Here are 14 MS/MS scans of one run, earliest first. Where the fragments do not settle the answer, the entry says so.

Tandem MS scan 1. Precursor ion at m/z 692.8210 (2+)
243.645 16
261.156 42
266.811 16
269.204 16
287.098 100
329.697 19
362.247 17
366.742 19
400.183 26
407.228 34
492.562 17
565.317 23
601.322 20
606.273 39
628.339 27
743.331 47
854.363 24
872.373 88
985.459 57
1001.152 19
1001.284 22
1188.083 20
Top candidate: GNDLIEHTEDGGK (confident, 99%)
Labelled peaks: 287.098 b3 | 872.373 y8 | 985.459 y9 | 743.331 y7 | 261.156 y3 | 606.273 y6 | 400.183 b4 | 854.363 y8-H2O

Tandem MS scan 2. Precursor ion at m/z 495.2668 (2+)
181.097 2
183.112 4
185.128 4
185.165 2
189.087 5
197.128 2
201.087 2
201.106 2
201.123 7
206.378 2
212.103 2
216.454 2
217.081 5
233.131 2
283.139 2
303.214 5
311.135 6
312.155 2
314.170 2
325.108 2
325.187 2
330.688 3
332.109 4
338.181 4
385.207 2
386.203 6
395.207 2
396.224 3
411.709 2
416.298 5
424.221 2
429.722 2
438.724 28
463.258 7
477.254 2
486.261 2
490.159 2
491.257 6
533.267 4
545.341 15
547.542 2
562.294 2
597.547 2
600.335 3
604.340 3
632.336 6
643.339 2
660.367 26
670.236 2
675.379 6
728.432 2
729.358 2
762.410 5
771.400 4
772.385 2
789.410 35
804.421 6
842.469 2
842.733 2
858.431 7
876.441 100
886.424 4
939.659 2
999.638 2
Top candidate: ISEDELKR (confident, 99%)
Labelled peaks: 876.441 y7 | 789.410 y6 | 438.724 y7 2+ | 660.367 y5 | 545.341 y4 | 201.123 b2 | 858.431 y7-H2O | 386.203 y6-H2O 2+ | 416.298 y3 | 217.081 internal-SE | 189.087 internal-SE-CO | 303.214 y2 | 183.112 b2-H2O | 771.400 y6-H2O | 332.109 internal-SED | 330.688 y5 2+ | 429.722 y7-H2O 2+ | 486.261 p-H2O 2+ | 395.207 y6 2+ | 772.385 y6-NH3 | 312.155 b3-H2O | 643.339 y5-NH3

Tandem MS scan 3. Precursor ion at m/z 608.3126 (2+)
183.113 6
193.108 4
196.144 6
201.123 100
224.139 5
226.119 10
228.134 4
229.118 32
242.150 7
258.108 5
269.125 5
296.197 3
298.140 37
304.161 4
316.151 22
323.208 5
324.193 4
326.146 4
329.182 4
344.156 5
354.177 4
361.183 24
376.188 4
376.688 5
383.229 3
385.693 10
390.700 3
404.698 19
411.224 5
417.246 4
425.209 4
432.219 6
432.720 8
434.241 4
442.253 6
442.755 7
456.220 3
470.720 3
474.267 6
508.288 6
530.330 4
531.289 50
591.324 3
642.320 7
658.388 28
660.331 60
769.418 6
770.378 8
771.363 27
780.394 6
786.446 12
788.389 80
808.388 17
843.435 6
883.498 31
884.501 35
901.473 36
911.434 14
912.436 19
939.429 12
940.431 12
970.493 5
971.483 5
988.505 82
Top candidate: QGM(ox)PQGAIIER (leaning, 75%); else something else (doubtful, 25%)
Labelled peaks: 884.501 y8 13C | 883.498 y8 | 658.388 y6 | 786.446 y7 | 769.418 y7-NH3 | 442.253 y8 2+ | 269.125 b3-CH4SO | 304.161 y2 | 417.246 y3 | 530.330 y4

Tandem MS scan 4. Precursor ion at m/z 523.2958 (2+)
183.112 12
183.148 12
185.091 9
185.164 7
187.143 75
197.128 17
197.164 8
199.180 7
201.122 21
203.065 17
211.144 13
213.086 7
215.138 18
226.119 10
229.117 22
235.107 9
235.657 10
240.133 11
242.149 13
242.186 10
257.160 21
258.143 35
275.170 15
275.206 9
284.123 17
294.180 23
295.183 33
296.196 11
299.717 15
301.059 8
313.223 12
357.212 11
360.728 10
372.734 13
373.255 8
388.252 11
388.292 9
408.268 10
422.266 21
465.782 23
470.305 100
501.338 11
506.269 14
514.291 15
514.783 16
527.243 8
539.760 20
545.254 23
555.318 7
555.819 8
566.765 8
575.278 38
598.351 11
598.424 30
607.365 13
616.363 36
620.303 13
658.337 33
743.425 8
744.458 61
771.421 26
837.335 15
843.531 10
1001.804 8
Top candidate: DSVKDLLQK (confident, 99%)
Labelled peaks: 744.458 y6 | 616.363 y5 | 258.143 y2-NH3 | 658.337 b6 | 771.421 b7 | 545.254 b5 | 465.782 y8 2+ | 257.160 y2-H2O | 422.266 y7 2+ | 284.123 b3-H2O | 203.065 b2 | 514.783 p-NH3 2+ | 275.170 y2 | 514.291 p-H2O 2+ | 372.734 y6 2+ | 388.252 y3 | 598.351 y5-H2O | 501.338 y4 | 357.212 internal-KDL | 843.531 y7 | 527.243 b5-H2O | 743.425 a7

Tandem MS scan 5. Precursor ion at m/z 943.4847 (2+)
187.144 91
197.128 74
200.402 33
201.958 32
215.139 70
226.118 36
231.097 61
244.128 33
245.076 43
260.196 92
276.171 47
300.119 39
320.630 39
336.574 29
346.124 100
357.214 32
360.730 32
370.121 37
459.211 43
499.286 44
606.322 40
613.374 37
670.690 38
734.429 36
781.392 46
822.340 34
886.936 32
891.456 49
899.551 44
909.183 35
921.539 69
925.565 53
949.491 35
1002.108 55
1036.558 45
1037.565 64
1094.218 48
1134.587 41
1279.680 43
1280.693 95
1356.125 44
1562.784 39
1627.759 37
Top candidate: ITEDFGSVDKFKEELK isolated at M+1 (fairly confident, 90%)
Labelled peaks: 346.124 internal-TED | 1280.693 y11 13C | 260.196 y2 | 187.144 a2 | 197.128 b2-H2O | 215.139 b2 | 921.539 y7 | 1037.565 y8 13C | 1036.558 y8 | 1279.680 y11 | 459.211 b4 | 226.118 internal-GSV-H2O | 244.128 internal-GSV

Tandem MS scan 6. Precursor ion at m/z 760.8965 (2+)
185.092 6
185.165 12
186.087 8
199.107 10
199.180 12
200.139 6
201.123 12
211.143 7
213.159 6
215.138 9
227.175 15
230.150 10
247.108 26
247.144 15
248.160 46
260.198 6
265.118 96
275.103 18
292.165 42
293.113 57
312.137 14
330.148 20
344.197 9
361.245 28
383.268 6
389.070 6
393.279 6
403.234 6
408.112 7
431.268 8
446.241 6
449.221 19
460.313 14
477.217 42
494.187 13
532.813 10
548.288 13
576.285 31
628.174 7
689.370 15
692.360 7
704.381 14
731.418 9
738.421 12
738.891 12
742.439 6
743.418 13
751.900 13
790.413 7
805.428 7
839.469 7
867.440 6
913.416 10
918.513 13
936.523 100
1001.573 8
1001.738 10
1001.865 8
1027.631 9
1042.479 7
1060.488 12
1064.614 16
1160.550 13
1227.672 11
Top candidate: EYYKPTMFVLTK isolated at M+1 (confident, 99%)
Labelled peaks: 936.523 y8 | 265.118 a2 | 293.113 b2 | 248.160 y2 | 292.165 internal-YK | 477.217 internal-PTMF | 576.285 internal-PTMFV | 361.245 y3 | 330.148 internal-PTM | 275.103 b2-H2O | 1064.614 y9 | 689.370 internal-PTMFVL | 247.144 internal-FV | 460.313 y4 | 312.137 internal-PTM-H2O | 918.513 y8-H2O | 738.421 y6 | 1060.488 b8 | 185.165 internal-VL-CO | 1227.672 y10 | 199.107 internal-PT | 913.416 b7 | 230.150 y2-H2O | 532.813 y9 2+ | 215.138 internal-LT | 839.469 y7 | 1042.479 b8-H2O | 213.159 internal-VL

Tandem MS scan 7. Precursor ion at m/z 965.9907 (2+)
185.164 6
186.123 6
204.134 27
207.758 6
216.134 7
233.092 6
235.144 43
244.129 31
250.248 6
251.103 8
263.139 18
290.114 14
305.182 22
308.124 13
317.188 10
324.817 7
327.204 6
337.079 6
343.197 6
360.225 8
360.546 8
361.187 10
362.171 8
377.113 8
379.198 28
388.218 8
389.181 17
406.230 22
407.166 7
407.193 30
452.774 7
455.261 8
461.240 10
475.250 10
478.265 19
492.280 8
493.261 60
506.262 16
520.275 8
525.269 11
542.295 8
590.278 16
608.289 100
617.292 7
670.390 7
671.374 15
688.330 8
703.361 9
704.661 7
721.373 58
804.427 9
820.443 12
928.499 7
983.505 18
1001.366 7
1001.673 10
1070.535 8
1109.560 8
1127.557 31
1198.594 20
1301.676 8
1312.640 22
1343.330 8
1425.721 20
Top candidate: VYSGVLNAGSYVLN(deam)STTGK (confident, 99%)
Labelled peaks: 608.289 y6 | 493.261 y5 | 721.373 y7 | 235.144 a2 | 244.129 internal-SGV | 1127.557 y11 | 407.193 b4 | 379.198 a4 | 204.134 y2 | 305.182 y3 | 406.230 y4 | 1312.640 y13 | 1425.721 y14 | 1198.594 y12 | 478.265 a5 | 263.139 b2 | 983.505 y9 | 389.181 b4-H2O | 506.262 b5 | 590.278 y6-H2O | 290.114 internal-YSG-H2O | 308.124 internal-YSG | 820.443 y8 | 475.250 y5-H2O | 703.361 y7-H2O | 804.427 b8 | 251.103 internal-YS | 1070.535 y10 | 388.218 y4-H2O | 233.092 internal-YS-H2O | 186.123 y2-H2O | 327.204 internal-VLN

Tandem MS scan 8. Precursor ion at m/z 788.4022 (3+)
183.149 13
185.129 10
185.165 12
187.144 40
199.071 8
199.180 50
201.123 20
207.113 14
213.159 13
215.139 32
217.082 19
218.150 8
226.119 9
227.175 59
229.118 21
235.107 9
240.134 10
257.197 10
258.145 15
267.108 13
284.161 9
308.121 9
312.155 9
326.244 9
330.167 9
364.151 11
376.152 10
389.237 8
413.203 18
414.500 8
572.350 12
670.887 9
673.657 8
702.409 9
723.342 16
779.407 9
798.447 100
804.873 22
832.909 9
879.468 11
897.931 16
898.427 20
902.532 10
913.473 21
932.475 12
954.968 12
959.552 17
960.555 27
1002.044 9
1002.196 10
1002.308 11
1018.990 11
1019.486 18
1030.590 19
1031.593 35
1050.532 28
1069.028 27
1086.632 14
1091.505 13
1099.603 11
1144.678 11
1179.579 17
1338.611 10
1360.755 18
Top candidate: LLVELSVYEHEHDPEAVGVAR isolated at M+1 (fairly confident, 90%)
Labelled peaks: 798.447 y8 | 227.175 b2 | 199.180 a2 | 1050.532 y10 | 804.873 y14 2+ | 913.473 y9 | 898.427 y16 2+ 13C | 1019.486 y18 2+ 13C | 1179.579 y11 | 723.342 y13 2+ | 897.931 y16 2+ | 572.350 y6 | 1018.990 y18 2+ | 312.155 internal-ELS-H2O | 326.244 b3 | 330.167 internal-ELS

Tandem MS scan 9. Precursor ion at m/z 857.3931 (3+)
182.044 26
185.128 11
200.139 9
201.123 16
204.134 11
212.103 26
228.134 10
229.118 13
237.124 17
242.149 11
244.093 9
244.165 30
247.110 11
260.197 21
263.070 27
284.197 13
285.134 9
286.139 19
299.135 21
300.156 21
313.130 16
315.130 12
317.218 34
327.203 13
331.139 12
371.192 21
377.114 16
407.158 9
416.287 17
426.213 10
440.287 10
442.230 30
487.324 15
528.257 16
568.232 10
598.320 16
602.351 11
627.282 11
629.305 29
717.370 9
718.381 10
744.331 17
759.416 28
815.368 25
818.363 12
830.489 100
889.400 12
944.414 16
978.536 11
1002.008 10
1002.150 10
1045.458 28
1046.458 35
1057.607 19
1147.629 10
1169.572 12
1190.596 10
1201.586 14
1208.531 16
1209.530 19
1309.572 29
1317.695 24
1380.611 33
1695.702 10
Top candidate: TSPNSLYNEALATYTEADTFD(-h2o)HK (doubtful, 25%); else something else (leaning, 75%)
Labelled peaks: 1046.458 y9 13C | 1380.611 y12 | 1309.572 y11 | 629.305 y5 | 1045.458 y9 | 815.368 y7 | 286.139 b3 | 1209.530 y10 13C | 744.331 y6 | 944.414 y8 | 528.257 y4 | 1208.531 y10

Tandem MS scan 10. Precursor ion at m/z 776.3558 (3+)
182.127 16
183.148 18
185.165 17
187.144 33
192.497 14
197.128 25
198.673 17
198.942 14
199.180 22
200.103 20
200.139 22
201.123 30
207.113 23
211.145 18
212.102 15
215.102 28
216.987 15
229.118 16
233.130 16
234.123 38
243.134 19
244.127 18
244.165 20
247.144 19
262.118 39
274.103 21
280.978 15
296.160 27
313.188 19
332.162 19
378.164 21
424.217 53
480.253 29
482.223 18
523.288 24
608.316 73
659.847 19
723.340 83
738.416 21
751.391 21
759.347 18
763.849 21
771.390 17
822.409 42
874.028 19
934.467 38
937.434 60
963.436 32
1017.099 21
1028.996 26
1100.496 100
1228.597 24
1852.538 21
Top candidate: NFAAGMSGGVAYVYDVDGAFTGR isolated at M+2 (fairly confident, 90%)
Labelled peaks: 1100.496 y10 | 723.340 y7 | 608.316 y6 | 937.434 y9 | 822.409 y8 | 262.118 b2 | 234.123 a2 | 963.436 b11 | 480.253 y4 | 378.164 internal-VYD | 200.103 internal-AAG

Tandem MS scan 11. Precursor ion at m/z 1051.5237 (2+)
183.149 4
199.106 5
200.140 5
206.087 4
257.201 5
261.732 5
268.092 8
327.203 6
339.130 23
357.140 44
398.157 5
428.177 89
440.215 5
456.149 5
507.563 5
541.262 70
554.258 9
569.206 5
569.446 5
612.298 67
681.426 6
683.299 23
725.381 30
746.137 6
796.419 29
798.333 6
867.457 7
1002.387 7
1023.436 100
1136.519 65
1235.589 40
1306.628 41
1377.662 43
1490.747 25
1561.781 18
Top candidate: NPSEIAALGVSM(ox)IPEDRHK, carrying a sodium ion in place of a proton (+21.982 Da) at an undetermined site (doubtful, 35%); else something else (leaning, 65%)
Labelled peaks: 428.177 b4 | 541.262 b5 | 612.298 b6 | 1306.628 y11 | 796.419 b8 | 1490.747 y13 | 1561.781 y14

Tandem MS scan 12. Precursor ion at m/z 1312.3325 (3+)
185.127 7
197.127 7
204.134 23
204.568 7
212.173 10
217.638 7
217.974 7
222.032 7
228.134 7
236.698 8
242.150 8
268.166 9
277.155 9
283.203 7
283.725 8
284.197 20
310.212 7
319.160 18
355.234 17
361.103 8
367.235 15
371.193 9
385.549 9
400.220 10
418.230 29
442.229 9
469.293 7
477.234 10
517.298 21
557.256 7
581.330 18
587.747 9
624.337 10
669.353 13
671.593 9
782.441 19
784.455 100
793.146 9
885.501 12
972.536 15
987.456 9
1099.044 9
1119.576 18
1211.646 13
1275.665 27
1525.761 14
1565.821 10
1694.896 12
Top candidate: AVIAAENIEAEVQKVEDMQQIVSYGVM(ox)STPGLVVDGK isolated at M+1 (fairly confident, 90%)
Labelled peaks: 784.455 y8 | 418.230 y4 | 1275.665 y13 | 204.134 y2 | 517.298 y5 | 284.197 b3 | 782.441 b8 | 1119.576 y11 | 581.330 internal-PGLVVD | 319.160 y3 | 355.234 b4 | 972.536 y10 | 367.235 internal-PGLV | 1525.761 y15 | 669.353 b7 | 1694.896 b16 | 885.501 y9 | 400.220 y4-H2O | 1099.044 b20 2+ | 268.166 internal-PGL | 371.193 internal-VVDG | 242.150 internal-QI | 228.134 internal-NI | 185.127 internal-IA

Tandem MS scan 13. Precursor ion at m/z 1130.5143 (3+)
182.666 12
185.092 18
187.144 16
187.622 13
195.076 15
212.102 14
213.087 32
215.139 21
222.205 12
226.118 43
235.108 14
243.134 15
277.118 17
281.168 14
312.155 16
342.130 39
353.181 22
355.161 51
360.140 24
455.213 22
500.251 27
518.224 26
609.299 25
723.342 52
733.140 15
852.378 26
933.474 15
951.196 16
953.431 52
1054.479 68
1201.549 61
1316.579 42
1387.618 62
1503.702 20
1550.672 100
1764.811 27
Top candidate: ETEIEAFTPQEYWTIYADFTTENGETFR isolated at M+1 (fairly confident, 90%)
Labelled peaks: 1550.672 y13 | 1054.479 y9 | 1387.618 y12 | 1201.549 y10 | 953.431 y8 | 723.342 y6 | 355.161 internal-PQE | 226.118 internal-PQ | 1316.579 y11 | 342.130 b3-H2O | 213.087 b2-H2O | 1764.811 y15 | 518.224 internal-PQEY | 852.378 y7 | 609.299 y5 | 360.140 b3 | 455.213 b4-H2O | 215.139 internal-TI | 187.144 internal-TI-CO | 243.134 internal-EI | 235.108 internal-YA

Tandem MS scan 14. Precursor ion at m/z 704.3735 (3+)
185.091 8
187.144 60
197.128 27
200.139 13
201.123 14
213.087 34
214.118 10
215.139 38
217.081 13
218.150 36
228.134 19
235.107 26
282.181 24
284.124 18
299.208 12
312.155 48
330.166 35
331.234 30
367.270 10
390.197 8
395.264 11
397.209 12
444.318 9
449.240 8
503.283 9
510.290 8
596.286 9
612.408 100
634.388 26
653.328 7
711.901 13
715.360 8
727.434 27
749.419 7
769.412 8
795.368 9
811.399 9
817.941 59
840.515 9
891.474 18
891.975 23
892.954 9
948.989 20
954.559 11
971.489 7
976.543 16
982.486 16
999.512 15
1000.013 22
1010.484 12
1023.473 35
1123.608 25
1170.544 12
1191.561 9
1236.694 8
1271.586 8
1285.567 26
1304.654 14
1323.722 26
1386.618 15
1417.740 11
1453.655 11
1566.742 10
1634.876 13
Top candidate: no reliable match

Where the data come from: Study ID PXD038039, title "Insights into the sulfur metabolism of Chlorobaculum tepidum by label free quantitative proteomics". Organism(s): Chlorobaculum tepidum TLS. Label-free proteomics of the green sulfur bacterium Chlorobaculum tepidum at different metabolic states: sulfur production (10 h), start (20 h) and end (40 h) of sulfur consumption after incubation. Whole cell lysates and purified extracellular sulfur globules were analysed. Sample conditions: material: whole cell lysate; time: 20 hours post incubation. Proteolysis: trypsin. Dissociation method: HCD.